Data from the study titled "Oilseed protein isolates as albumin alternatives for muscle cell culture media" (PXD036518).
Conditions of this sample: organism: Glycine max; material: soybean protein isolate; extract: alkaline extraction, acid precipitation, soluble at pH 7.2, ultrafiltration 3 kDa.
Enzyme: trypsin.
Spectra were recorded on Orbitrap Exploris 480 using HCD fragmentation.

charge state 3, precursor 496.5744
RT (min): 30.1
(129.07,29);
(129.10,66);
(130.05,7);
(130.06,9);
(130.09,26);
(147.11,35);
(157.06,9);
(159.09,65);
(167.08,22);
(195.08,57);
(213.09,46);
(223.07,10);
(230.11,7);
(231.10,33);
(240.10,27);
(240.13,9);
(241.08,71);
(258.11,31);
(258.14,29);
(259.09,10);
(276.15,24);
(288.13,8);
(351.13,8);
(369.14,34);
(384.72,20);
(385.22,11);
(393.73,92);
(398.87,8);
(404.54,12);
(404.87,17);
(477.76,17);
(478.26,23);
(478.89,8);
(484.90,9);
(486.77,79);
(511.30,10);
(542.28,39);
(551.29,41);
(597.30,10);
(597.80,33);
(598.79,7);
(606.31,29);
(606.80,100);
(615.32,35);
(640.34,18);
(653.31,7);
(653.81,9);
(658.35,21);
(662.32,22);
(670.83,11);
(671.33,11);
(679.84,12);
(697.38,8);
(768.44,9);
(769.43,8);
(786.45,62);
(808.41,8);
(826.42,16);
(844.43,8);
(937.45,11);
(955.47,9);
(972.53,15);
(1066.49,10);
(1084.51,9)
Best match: EEQEWPRKEEK
ID confidence: 0.99
Molecular formula: C64H98N18O23 | Precursor error: -2.6 ppm | Explained intensity: 71% | Backbone bonds with an ion: 7 of 10 | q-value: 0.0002 | Measured neutral mass: 1486.701 Da
What each peak is:
129.10,y1-H2O
130.09,y1-NH3
147.11,y1
159.09,imm W
230.11,internal EQ-CO
231.10,a2
240.10,internal EQ-H2O
241.08,b2-H2O
258.11,internal EQ
258.14,y2-H2O
259.09,b2
276.15,y2
369.14,b3-H2O
384.72,y6-H2O++
385.22,y6-NH3++
393.73,y6++
477.76,y7-H2O++
478.26,y7-NH3++
486.77,y7++
511.30,internal PRKE
542.28,y8-H2O++
551.29,y8++
606.31,y9-H2O++
606.80,y9-NH3++
615.32,y9++
640.34,internal PRKEE
670.83,y10-H2O++
671.33,y10-H2O++ 13C
679.84,y10++
768.44,y6-H2O
769.43,y6-NH3
786.45,y6
972.53,y7
1066.49,b8-NH3